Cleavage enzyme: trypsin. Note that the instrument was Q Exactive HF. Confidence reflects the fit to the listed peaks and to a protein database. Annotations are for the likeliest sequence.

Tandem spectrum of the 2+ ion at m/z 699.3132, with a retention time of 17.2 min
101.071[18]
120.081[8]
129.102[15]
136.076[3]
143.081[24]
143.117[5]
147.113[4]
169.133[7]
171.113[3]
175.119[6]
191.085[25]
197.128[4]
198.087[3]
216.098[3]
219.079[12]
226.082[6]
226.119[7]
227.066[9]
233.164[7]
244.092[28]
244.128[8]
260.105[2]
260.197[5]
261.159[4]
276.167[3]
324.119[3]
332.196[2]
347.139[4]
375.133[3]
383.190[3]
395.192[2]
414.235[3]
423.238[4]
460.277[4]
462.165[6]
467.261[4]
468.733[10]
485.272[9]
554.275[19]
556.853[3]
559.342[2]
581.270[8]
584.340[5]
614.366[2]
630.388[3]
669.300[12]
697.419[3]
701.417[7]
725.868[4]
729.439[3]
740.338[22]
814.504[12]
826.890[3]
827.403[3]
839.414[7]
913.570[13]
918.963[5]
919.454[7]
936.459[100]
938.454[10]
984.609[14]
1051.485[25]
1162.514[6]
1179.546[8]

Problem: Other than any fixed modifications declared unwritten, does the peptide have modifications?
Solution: Negative.

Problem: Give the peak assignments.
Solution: y8 = 936.459, internal-QD = 244.092, y9 = 1051.485, a2 = 191.085, y6 = 740.338, y4 = 554.275, Q immonium = 101.071, y5 = 669.300, b2 = 219.079, y8(2+) = 468.733, y10 = 1179.546, F immonium = 120.081, y10-H2O(2+) = 581.270, internal-PV-CO = 169.133, y7 = 839.414, y1 = 175.119, b4 = 462.165, y10-NH3 = 1162.514, b3 = 347.139, y3 = 423.238, internal-PV = 197.128, internal-MQD = 375.133, internal-QD-CO = 216.098, internal-DPVA = 383.190, y2 = 276.167, internal-MQ = 260.105

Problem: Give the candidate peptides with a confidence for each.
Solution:
  SMQDPVADMFTR: high, 99%
Looks chimeric with: GIDKAVIAAVAELK (2+, m/z 699.42): y1 = 147.113, b2 = 171.113, y2 = 260.197, b4 = 414.235, y4 = 460.277, b5 = 485.272, y5 = 559.342, b6 = 584.340, b7 = 697.419, y7 = 701.417, y8 = 814.504, y9 = 913.570, y10 = 984.609